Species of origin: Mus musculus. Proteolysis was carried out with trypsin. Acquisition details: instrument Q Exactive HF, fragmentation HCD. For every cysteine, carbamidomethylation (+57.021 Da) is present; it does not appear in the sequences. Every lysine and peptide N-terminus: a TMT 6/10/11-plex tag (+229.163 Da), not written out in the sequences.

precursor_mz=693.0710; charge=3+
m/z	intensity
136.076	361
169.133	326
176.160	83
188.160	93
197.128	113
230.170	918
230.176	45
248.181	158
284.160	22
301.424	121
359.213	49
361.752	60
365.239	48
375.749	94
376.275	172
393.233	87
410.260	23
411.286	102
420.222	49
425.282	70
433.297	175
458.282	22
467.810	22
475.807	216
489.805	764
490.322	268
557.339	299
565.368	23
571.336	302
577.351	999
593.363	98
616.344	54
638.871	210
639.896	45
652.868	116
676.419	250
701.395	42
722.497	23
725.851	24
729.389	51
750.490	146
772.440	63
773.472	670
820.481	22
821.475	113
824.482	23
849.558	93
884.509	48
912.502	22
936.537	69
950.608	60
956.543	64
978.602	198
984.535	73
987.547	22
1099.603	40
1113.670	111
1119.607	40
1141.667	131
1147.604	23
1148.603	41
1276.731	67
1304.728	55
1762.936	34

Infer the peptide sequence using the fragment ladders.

Precursor record: m/z 693.0710 | charge 3+ | neutral mass 2076.191 Da.

Reading from the C-terminal end, the y series starts at water plus a proton (19.018):
y1 376.275: +357.257 = K(+229.16)
y2 433.297: +57.022 = G
y3 490.322: +57.025 = G
y4 577.351: +87.029 = S
y5 676.419: +99.068 = V
y6 773.472: +97.053 = P
y7 936.537: +163.065 = Y
y8 1099.603: +163.066 = Y
Final y -> MH+: 977.60 = an unresolved gap

Reading the b ions from the N-terminus, with a proton (1.007) as the start:
b1 393.233: +392.226 = Y with the terminal +229.16
b2 750.490: +357.257 = K(+229.16)
b3 849.558: +99.068 = V
b4 978.602: +129.044 = E
b5 1141.667: +163.065 = Y
b6 1304.728: +163.061 = Y

The peptide that matches is YKVEYYPVSGGK, with a calculated mass of 2076.186 Da.

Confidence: 0.99
Peak annotations: y4 at 577.351 | intact tag at 230.170 | b4^2 at 489.805 | y6 at 773.472 | imm Y at 136.076 | internal PV-CO at 169.133 | b5^2 at 571.336 | y3 at 490.322 | y5 at 676.419 | b4 at 978.602 | y2 at 433.297 | y1 at 376.275 | b2 at 750.490 | b5 at 1141.667 | b6^2 at 652.868 | internal PV at 197.128 | a5 at 1113.670 | b2^2 at 375.749 | b3 at 849.558 | b1 at 393.233 | b3^2 at 425.282 | y7 at 936.537 | a6 at 1276.731 | a4 at 950.608 | b6 at 1304.728 | a1 at 365.239 | b7^2 at 701.395 | y8 at 1099.603 | a2 at 722.497 | internal PVS at 284.160